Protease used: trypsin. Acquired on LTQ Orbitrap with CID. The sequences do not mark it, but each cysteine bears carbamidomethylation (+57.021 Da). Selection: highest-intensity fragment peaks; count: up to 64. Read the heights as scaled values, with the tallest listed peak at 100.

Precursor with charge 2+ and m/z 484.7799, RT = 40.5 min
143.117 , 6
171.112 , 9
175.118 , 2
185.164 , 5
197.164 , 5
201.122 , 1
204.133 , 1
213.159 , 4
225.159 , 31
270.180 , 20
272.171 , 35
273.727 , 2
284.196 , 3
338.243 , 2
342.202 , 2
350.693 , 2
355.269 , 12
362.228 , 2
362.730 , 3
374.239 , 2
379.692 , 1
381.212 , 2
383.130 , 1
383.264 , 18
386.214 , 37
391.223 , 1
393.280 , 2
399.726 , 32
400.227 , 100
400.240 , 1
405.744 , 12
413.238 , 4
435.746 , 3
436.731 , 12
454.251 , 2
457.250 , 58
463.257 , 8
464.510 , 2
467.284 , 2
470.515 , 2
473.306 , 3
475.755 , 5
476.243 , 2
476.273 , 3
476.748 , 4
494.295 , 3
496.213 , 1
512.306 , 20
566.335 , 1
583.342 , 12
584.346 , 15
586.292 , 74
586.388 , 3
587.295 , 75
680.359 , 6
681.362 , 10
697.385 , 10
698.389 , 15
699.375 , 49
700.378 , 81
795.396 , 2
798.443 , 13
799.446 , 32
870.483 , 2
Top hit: not identified